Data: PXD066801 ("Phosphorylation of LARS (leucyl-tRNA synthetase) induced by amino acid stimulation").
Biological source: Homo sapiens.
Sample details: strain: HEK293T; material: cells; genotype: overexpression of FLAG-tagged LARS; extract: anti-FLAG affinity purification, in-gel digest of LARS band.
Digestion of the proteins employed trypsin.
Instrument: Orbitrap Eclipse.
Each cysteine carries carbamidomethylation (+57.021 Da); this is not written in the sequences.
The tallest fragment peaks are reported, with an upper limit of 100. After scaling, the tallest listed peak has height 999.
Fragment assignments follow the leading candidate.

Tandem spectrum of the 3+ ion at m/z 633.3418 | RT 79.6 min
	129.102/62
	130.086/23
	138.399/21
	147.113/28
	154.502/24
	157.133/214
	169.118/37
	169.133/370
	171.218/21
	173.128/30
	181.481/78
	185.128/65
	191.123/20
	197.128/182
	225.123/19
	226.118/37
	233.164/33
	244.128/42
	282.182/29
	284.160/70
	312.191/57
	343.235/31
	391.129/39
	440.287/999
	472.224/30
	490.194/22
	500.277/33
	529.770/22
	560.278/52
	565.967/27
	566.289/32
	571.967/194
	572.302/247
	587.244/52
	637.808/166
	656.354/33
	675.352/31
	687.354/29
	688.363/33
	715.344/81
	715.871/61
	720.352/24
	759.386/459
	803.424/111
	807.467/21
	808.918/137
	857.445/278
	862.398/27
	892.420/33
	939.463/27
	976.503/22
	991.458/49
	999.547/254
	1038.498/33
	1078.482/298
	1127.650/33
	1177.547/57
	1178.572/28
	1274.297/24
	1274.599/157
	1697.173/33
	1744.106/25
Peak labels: 129.102 [y_1-H2O], 130.086 [y_1-NH3], 147.113 [y_1], 157.133 [a_2], 169.133 [int(PV-CO)], 185.128 [b_2], 197.128 [int(PV)], 244.128 [int(DK)], 282.182 [b_3], 284.160 [int(PVS)], 343.235 [y_3], 391.129 [int(SGMD)], 440.287 [y_4], 472.224 [int(MDKP)], 500.277 [y_9 2+], 571.967 [y_16 3+], 572.302 [y_16 3+ iso1], 687.354 [y_12 2+], 715.871 [y_13 2+], 759.386 [y_14 2+], 803.424 [y_7], 808.918 [y_15 2+], 857.445 [y_16 2+], 999.547 [y_9], 1127.650 [y_10]
Leading candidate: ALPVSGMDKPVFTDPPVK (near certain)
Elemental formula: C87H140N20O25S | Precursor mass error: +0.9 ppm | Share of listed intensity explained: 69% | Bonds covered: 11 of 17 | Protein: Peptidyl-prolyl cis-trans isomerase NIMA-interacting 4 (PIN4, Q9Y237) | Protein positions: 100-117 | Specificity: one end was not made by the enzyme